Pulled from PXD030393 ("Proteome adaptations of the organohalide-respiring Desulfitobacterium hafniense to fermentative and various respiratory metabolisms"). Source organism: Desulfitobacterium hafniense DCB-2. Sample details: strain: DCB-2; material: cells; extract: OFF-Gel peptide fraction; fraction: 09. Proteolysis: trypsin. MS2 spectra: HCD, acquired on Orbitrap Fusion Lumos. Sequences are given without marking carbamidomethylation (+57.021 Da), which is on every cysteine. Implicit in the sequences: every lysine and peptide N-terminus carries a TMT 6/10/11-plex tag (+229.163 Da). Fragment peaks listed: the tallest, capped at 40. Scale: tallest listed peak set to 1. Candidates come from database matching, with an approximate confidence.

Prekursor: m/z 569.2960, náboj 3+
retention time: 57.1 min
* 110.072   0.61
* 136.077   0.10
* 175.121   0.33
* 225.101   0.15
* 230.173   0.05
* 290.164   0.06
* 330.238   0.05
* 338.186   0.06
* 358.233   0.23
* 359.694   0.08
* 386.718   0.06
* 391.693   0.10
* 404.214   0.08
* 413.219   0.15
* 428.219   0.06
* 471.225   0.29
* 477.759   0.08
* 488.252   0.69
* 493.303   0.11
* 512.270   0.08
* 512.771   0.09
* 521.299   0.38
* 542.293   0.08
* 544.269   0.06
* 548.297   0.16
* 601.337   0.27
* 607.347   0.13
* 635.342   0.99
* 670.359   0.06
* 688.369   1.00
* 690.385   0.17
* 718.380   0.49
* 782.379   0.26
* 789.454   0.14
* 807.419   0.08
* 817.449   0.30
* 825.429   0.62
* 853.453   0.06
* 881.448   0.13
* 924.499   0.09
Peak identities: 110.072 imm H, 136.077 imm Y, 175.121 y1, 225.101 int(HS), 230.173 tag ion, 330.238 a2, 338.186 int(HSI), 358.233 b2, 404.214 y7-H2O^2+, 413.219 y7^2+, 471.225 y4-NH3, 488.252 y4, 493.303 a3, 521.299 b3, 544.269 b8-H2O^2+, 601.337 y5, 607.347 a4, 635.342 b4, 670.359 y6-H2O, 688.369 y6, 718.380 b5-CH4SO, 782.379 b5, 807.419 y7-H2O, 817.449 b6-CH4SO, 825.429 y7, 853.453 a6, 881.448 b6, 924.499 y8
Call: GAYNM[Oxidation]VHSIPSER
Conf.: very high
Molecular formula: C70[13C]4H117N20[15N]O23S
Error: +12.0 ppm
Matched intensity: 87%
Protein's organism: Desulfitobacterium hafniense
Measured neutral mass: 1704.866 Da